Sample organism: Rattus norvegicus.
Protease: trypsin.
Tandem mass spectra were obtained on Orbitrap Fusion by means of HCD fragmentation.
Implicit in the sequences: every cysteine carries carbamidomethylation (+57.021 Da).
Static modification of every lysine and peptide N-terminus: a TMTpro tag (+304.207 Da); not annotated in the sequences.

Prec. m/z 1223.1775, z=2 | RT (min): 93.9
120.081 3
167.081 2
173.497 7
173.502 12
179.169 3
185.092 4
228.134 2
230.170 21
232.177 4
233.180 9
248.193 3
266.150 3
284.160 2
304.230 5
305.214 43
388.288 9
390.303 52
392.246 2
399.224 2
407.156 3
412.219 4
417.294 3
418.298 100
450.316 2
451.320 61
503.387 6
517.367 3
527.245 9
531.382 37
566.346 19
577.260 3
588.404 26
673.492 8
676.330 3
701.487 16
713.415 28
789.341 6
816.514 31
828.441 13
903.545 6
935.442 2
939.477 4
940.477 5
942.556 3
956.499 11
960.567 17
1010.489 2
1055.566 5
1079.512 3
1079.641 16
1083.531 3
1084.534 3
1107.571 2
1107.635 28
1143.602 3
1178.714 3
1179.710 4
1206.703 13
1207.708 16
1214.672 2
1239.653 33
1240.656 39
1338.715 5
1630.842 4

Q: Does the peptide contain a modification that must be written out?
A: No, none to report.

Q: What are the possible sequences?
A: IIGLDSGFVPSVQDFDK (99%)

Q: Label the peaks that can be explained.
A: Imm-F 120.081; internal PS-H2O 167.081; internal PS 185.092; internal VQ 228.134; internal VPS-H2O 266.150; internal VPS 284.160; cleaved tag 305.214; a1 390.303; internal IGLD 399.224; internal DSGF 407.156; internal PSVQ 412.219; b1 418.298; y1 451.320; a2 503.387; internal PSVQD 527.245; b2 531.382; y2 566.346; b3 588.404; a4 673.492; b4 701.487; y3 713.415; b5 816.514; y4 828.441; b6 903.545; y5-NH3 939.477; b7-H2O 942.556; y5 956.499; b7 960.567; y6 1055.566; a8 1079.641; b8 1107.635; a9 1178.714; a9 isotope 1179.710; b9 1206.703; b9 isotope 1207.708; parent-NH3^2+ 1214.672; y8 1239.653; y8 isotope 1240.656; y9 1338.715

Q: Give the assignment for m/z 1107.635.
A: Ion b8 is the peak at m/z 1107.635: the first 8 residues (IIGLDSGF), charge 1+.

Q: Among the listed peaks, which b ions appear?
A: b1, b2, b3, b4, b5, b6, b7, b8 and b9.

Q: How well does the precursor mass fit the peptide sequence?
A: Calculation gives m/z 1223.1797, hence an error of -1.8 ppm.

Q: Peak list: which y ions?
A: y1, y2, y3, y4, y5, y6, y8 and y9.